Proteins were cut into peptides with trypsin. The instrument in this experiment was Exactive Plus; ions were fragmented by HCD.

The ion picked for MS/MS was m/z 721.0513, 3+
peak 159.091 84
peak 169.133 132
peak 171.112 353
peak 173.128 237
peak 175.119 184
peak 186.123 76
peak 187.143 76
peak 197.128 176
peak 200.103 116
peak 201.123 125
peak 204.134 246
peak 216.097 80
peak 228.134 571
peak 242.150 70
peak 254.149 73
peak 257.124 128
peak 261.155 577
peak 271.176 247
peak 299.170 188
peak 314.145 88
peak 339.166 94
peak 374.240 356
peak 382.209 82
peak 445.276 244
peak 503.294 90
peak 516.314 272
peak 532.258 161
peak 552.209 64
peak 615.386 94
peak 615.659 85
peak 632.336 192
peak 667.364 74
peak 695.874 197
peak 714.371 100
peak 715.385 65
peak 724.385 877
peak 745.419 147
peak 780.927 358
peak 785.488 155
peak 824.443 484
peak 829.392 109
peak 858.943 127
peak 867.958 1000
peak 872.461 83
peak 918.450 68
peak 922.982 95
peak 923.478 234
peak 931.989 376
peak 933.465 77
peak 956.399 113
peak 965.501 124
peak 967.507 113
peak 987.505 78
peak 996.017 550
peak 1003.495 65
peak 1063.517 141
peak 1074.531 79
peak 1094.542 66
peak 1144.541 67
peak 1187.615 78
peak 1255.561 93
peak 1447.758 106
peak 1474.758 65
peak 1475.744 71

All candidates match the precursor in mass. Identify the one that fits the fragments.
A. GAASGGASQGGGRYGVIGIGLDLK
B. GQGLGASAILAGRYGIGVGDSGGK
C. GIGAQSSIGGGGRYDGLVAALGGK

C, i.e. GIGAQSSIGGGGRYDGLVAALGGK. Matched ions (b and y): 1 for A, 2 for B and 22 for C.

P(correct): 99%
Peak annotations:
204.134  y2
261.155  y3
374.240  y4
445.276  y5
516.314  y6
615.386  y7
785.488  y9
667.364  y14^2+
695.874  y15^2+
1447.758  y16
724.385  y16^2+
780.927  y17^2+
824.443  y18^2+
867.958  y19^2+
931.989  y20^2+
967.507  y21^2+
996.017  y22^2+
171.112  b2
228.134  b3
299.170  b4
714.371  b8
858.943  b19^2+
186.123  y2-H2O
922.982  y20-H2O^2+
923.478  y20-NH3^2+
987.505  y22-NH3^2+
271.176  a4
173.128  internal SI-CO
200.103  internal AQ
201.123  internal SI
216.097  internal QS
242.150  internal IGA
257.124  internal GAQ